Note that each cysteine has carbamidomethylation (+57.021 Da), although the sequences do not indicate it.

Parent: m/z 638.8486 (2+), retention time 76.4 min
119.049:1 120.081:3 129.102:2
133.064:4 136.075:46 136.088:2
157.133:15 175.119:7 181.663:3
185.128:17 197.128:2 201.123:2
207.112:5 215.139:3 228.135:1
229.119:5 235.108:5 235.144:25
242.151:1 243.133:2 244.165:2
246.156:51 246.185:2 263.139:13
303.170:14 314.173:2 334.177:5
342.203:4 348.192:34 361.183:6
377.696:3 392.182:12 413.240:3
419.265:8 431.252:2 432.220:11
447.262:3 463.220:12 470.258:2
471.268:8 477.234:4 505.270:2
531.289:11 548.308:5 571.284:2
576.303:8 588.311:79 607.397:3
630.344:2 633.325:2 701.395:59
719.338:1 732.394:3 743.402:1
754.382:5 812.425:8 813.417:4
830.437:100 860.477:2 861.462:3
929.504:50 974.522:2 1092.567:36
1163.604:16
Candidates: {"IAYVEIGVADAR": "99%"}
Mods: none; Elemental formula: C57H93N15O18; Error: +0.3 ppm; Matched intensity: 89%; Bond coverage: 11 of 11; Protein match: Conserved protein TB9.4 (TB9.4, Q6MWZ8)
Matched peaks: 136.08 imm. Y; 157.13 a2; 175.12 y1; 185.13 b2; 201.12 internal VE-CO; 207.11 internal AY-CO; 215.14 internal EI-CO; 228.14 internal GVA; 229.12 internal VE; 235.11 internal AY; 235.14 internal YV-CO; 243.13 internal EI; 246.16 y2; 263.14 internal YV; 334.18 internal AYV; 342.20 internal VEI; 348.19 b3; 361.18 y3; 392.18 internal YVE; 419.27 a4; 432.22 y4; 447.26 b4; 463.22 internal AYVE; 505.27 internal YVEI; 531.29 y5; 548.31 a5; 571.28 y6-NH3; 576.30 b5; 588.31 y6; 701.40 y7; 812.43 y8-H2O; 813.42 y8-NH3; 830.44 y8; 929.50 y9; 1092.57 y10; 1163.60 y11

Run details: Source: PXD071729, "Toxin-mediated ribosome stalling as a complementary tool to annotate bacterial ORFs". organism=Mycobacterium tuberculosis H37Rv. Enzyme: trypsin. Instrument of acquisition: Orbitrap Eclipse.